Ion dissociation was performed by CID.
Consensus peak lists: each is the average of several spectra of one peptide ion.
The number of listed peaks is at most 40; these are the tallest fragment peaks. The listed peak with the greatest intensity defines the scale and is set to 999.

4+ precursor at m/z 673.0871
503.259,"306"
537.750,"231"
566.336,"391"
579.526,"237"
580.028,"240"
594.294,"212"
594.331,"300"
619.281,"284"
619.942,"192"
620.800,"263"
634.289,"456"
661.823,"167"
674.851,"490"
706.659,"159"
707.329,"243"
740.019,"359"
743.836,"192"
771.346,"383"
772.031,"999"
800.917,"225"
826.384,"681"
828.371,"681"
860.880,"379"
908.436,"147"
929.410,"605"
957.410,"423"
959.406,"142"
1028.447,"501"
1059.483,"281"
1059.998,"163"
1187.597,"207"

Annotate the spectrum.
internal PVFIH at 594.331, y16³⁺ at 619.942, y11²⁺ at 620.800, y5 at 634.289, y18³⁺ at 706.659, y13²⁺ at 743.836, y6 at 771.346, y20³⁺ at 772.031, y21³⁺ at 826.384, y7 at 828.371, y15²⁺ at 860.880, y16²⁺ at 929.410, y8 at 957.410, y9 at 1028.447, y18²⁺ at 1059.483, y18²⁺ iso1 at 1059.998

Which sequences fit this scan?
  VLYPVFIHSFMDLVAEGHMQEAR - 99%

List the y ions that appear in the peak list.
y5, y6, y7, y8, y9, y11, y13, y15, y16, y18, y20 and y21.

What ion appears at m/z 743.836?
At m/z 743.836: y13²⁺, corresponding to the last 13 residues (MDLVAEGHMQEAR), charge 2+.

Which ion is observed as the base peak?
The peak at m/z 772.031 is y20³⁺: the last 20 residues (PVFIHSFMDLVAEGHMQEAR), charge 3+.